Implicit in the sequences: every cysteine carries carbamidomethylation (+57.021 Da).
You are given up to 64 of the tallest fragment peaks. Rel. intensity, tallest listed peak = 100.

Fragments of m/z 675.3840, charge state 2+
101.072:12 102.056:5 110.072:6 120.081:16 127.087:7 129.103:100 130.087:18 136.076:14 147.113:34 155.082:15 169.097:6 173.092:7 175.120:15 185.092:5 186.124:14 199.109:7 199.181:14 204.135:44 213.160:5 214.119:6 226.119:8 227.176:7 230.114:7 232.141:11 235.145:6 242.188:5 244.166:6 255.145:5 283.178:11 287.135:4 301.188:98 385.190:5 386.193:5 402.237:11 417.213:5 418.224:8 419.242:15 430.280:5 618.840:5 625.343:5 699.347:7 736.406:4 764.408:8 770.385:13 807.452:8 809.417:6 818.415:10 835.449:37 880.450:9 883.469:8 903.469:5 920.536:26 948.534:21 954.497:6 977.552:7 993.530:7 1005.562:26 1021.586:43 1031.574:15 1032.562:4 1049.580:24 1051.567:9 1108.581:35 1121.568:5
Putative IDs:
1. YVRPTFAITPGK, probability 99%
Modifications: none
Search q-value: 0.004
Protein match: NADH dehydrogenase [ubiquinone] 1 alpha subcomplex subunit 13 (nuo14, Q7S1I2)
Organism: Neurospora crassa
Assignments:
101.072 12 none
102.056 5 none
110.072 6 none
120.081 16 imm. F
127.087 7 PG-CO internal
129.103 100 y1-H2O
130.087 18 y1-NH3
136.076 14 imm. Y
147.113 34 y1
155.082 15 PG internal
169.097 6 none
173.092 7 none
175.120 15 none
185.092 5 none
186.124 14 y2-H2O
199.109 7 PT internal
199.181 14 none
204.135 44 y2
213.160 5 none
214.119 6 none
226.119 8 none
227.176 7 none
230.114 7 none
232.141 11 none
235.145 6 a2
242.188 5 none
244.166 6 none
255.145 5 none
283.178 11 y3-H2O
287.135 4 none
301.188 98 y3
385.190 5 none
386.193 5 none
402.237 11 y4
417.213 5 PTFA internal
418.224 8 b7^2
419.242 15 b3
430.280 5 none
618.840 5 none
625.343 5 none
699.347 7 none
736.406 4 none
764.408 8 b6
770.385 13 none
807.452 8 a7
809.417 6 none
818.415 10 b7-NH3
835.449 37 b7
880.450 9 none
883.469 8 none
903.469 5 none
920.536 26 a8
948.534 21 b8
954.497 6 none
977.552 7 none
993.530 7 none
1005.562 26 none
1021.586 43 a9
1031.574 15 b9-H2O
1032.562 4 b9-NH3
1049.580 24 b9
1051.567 9 none
1108.581 35 none
1121.568 5 none

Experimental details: The sample analysed here came from Neurospora crassa. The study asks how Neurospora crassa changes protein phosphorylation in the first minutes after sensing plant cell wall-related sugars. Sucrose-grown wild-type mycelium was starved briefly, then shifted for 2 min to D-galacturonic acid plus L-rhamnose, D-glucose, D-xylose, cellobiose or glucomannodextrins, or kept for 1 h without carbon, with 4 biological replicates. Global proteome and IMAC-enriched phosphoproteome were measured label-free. Sample conditions: strain: FGSC 2489; genotype: wild type; medium: Vogel's salts, pre-grown on 2% sucrose; treatment: cellobiose; dose: 0.5%; time: 2 minute. Peptides were generated by digestion with trypsin. The peptides were measured on Q Exactive.